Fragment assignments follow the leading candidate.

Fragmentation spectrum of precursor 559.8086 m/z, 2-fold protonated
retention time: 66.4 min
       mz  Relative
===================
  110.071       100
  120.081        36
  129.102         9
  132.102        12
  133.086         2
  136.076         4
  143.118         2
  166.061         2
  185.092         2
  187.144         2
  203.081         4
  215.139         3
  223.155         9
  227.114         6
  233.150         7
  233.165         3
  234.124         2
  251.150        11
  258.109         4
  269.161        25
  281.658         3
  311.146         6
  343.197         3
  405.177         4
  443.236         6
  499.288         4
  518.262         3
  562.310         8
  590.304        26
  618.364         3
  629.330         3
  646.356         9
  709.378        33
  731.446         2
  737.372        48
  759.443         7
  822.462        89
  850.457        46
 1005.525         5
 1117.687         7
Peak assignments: 132.10 (y1), 269.16 (y2), 443.24 (b4), 590.30 (b5), 737.37 (b6), 850.46 (b7), 251.15 (y2-H2O), 227.11 (b2-NH3), 562.31 (a5), 709.38 (a6), 822.46 (a7), 110.07 (H immonium), 120.08 (F immonium)
Peptide: SRAQFFLHL
Reliability: 99%
PTMs: none
Elemental formula: C53H79N15O12
Error: -0.6 ppm
Matched intensity: 79%
Bond coverage: 5 of 8
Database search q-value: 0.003
Protein match: ER membrane protein complex subunit 1 (EMC1, Q8N766)
Taxon: Homo sapiens
Measured neutral mass: 1117.603 Da
Residues whose order the peaks leave open: S1-Q4

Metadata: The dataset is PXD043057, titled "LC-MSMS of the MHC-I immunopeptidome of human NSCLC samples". Origin (species): Homo sapiens. Peptides analyzed as is, no protease digest. The peptides were measured on orbitrap.